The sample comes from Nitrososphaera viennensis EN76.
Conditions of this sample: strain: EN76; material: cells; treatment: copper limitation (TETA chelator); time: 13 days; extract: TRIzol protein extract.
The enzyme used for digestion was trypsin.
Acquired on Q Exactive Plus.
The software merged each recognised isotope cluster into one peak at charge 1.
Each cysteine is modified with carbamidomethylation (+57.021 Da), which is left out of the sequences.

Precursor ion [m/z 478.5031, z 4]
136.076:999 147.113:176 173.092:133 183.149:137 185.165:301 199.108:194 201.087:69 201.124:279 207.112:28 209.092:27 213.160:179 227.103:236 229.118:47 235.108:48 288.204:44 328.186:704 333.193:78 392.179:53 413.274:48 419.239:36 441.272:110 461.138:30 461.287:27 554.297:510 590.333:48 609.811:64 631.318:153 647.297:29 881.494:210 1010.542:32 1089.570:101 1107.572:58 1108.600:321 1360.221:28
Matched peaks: y1 (147.113); y2 (333.193); y3 (461.287); y4 (590.333); y6 (881.494); y7 (1010.542); y8 (1107.572); y8++ (554.297); b2 (213.160); b3 (328.186); b4 (441.272); y8-H2O (1089.570); y9-H2O++ (609.811); a2 (185.165); a4 (413.274); internal AE-CO (173.092); internal EP-CO (199.108); internal AE (201.087); internal DL-CO (201.124); internal YA-CO (207.112); internal EP-H2O (209.092); internal EP (227.103); internal DL (229.118); internal YA (235.108); imm. Y (136.076)
Potential peptides:
1) LVDLYAEPEYKEKWK - high, 99%
Modifications: none; Chemical formula: C91H135N19O26; Calculated mass: 1909.9826 Da; Mass error: +0.4 ppm; Share of listed intensity explained: 85%; Backbone bonds with an ion: 10 of 14; Species: Nitrososphaera viennensis; Observed mass: 1909.983 Da; Stretches of unproven order: L1-V2, Y5-E7, Y10-K11